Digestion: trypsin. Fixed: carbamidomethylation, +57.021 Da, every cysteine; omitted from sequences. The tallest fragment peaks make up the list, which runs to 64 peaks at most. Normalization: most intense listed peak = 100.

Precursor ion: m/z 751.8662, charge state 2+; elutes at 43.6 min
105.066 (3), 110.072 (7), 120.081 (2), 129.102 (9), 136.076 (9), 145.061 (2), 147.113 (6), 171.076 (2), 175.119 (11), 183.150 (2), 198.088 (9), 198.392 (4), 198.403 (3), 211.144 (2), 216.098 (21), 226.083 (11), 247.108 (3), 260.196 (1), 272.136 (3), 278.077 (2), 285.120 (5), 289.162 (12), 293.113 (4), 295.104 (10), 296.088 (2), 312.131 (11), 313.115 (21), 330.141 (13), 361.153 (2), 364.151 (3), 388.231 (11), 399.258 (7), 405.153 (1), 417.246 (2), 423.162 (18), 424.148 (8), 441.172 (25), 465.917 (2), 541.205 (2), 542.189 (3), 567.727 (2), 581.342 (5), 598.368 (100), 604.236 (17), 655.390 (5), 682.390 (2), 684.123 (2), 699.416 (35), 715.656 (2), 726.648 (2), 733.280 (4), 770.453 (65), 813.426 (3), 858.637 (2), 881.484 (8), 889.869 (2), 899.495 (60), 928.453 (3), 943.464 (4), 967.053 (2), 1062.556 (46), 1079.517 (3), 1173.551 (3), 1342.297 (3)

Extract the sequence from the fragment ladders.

The precursor sits at m/z 751.8662 with charge 2+, so the neutral mass is 1501.718 Da.

y ladder, starting at 19.018 for water plus a proton, read from the C-terminus:
y1 175.119: +156.101 = R
y2 289.162: +114.043 = N
y3 388.231: +99.069 = V
y5 598.368: +210.137 = a gap, perhaps L/I + P
y6 699.416: +101.048 = T
y7 770.453: +71.037 = A
y8 899.495: +129.042 = E
y9 1062.556: +163.061 = Y
Subtract the last y ion from the whole peptide (MH+): 440.17 = a stretch of undetermined residues

The b ions, taken from the N-terminus, build up from a proton (1.007):
b 226.083: +225.076 = a stretch of undetermined residues
b 313.115: +87.032 = S
b 441.172: +128.057 = Q
b 604.236: +163.064 = Y
b 733.280: +129.044 = E

Reading, N- to C-terminus: [225.076]SQYEAT[210.137]VNR (unresolved stretches are given as masses).

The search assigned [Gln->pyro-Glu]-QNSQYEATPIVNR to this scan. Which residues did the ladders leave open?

The gap of 225.076 is [Gln->pyro-Glu]-QN, calculated 225.075.
The gap of 210.137 is PI, calculated 210.137.
Its calculated mass is 1501.716 Da, and the precursor gives 1501.718.

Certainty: 99%
Peak assignments:
  136.076 immonium Y
  175.119 y(1)
  183.150 PI-CO internal
  198.088 a(2)
  211.144 PI internal
  216.098 SQ internal
  226.083 b(2)
  272.136 y(2)-NH3
  285.120 a(3)
  289.162 y(2)
  293.113 YE internal
  295.104 b(3)-H2O
  296.088 b(3)-NH3
  312.131 NSQ-H2O internal
  313.115 b(3)
  330.141 NSQ internal
  364.151 YEA internal
  388.231 y(3)
  423.162 b(4)-H2O
  424.148 b(4)-NH3
  441.172 b(4)
  581.342 y(5)-NH3
  598.368 y(5)
  604.236 b(5)
  682.390 y(6)-NH3
  699.416 y(6)
  733.280 b(6)
  770.453 y(7)
  881.484 y(8)-H2O
  899.495 y(8)
  1062.556 y(9)